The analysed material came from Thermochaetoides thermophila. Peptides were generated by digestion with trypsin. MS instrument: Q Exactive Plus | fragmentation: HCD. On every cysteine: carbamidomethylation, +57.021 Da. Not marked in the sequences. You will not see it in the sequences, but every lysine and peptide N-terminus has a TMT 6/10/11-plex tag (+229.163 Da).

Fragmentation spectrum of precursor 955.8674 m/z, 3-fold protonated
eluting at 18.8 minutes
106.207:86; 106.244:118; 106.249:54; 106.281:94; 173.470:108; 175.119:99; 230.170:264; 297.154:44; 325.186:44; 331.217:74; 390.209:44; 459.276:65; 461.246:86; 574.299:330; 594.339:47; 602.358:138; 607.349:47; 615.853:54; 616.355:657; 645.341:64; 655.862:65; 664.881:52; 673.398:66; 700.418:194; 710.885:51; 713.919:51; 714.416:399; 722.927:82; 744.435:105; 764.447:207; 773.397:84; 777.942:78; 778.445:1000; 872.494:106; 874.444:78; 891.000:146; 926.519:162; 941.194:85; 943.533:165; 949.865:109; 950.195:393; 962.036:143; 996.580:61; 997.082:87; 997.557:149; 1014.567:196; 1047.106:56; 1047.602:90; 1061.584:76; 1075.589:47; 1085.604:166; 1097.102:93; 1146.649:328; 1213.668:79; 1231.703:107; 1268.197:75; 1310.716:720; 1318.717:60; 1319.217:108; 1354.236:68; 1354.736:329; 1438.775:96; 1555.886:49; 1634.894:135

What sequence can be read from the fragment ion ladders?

Given a precursor m/z of 955.8674 and a charge of 3+, the neutral mass equals 2864.580 Da.

Reading the y ions from the C-terminus, with water plus a proton (19.018) as the start:
y1 175.119: +156.101 = R
y3 390.209: +215.090 = a gap that fits N + T, or Q + S (order open)
y4 461.246: +71.037 = A
y6 673.398: +212.152 = a gap that fits L/I + V (order open)
y7 744.435: +71.037 = A
y8 872.494: +128.059 = Q
y9 943.533: +71.039 = A
y10 1014.567: +71.034 = A
y11 1085.604: +71.037 = A
y12 1213.668: +128.064 = Q
y13 1310.716: +97.048 = P
y14 1438.775: +128.059 = Q
y16 1634.894: +196.119 = a gap that fits P + V (order open)
The last y ion falls 1230.69 short of MH+, which corresponds to an unassigned stretch

Series: b; read from: N-terminus; start: a proton (1.007):
b1 331.217: +330.210 = T with the terminal +229.16
b? 459.276: +128.059 = a gap that fits Q, or A + G (order open)
b? 574.299: +115.023 = D
b? 645.341: +71.042 = A
b? 773.397: +128.056 = Q
b? 874.444: +101.047 = T
b? 1231.703: +357.259 = K(+229.16)
b? 1555.886: +324.183 = an unassigned stretch

That gives T<gap 128.059>DAQTK<gap 196.119>QPQAAAQA<gap 212.152>A<gap 215.090>R; these steps do not settle the rest.

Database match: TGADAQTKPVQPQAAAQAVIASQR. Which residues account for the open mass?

- GA: calculated 128.059, observed 128.059
- PV: calculated 196.121, observed 196.119
- VI: calculated 212.152, observed 212.152
- SQ: calculated 215.091, observed 215.090
Total: 2864.587 Da calculated, 2864.580 Da from the precursor.

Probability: 99%
Ions assigned: 175.119 is y1, 230.170 is cleaved tag, 297.154 is int. PQA, 325.186 is int. PVQ, 331.217 is b1, 390.209 is y3, 459.276 is b3, 461.246 is y4, 574.299 is b4, 607.349 is b8-H2O^2, 616.355 is b8^2, 645.341 is b5, 655.862 is y13^2, 664.881 is b9^2, 673.398 is y6, 710.885 is y14-H2O^2, 714.416 is b10^2, 744.435 is y7, 773.397 is b6, 778.445 is b11^2, 872.494 is y8, 874.444 is b7, 891.000 is b13^2, 926.519 is b14^2, 943.533 is y9, 949.865 is prec-H2O^3, 950.195 is prec-NH3^3, 962.036 is b15^2, 996.580 is y17^2, 997.082 is y17^2 13C, 997.557 is b16^2, 1014.567 is y10, 1047.106 is y18^2, 1047.602 is y18^2 13C, 1061.584 is b17^2, 1085.604 is y11, 1097.102 is b18^2, 1213.668 is y12, 1231.703 is b8, 1268.197 is y23^2, 1310.716 is y13, 1438.775 is y14, 1555.886 is b11, 1634.894 is y16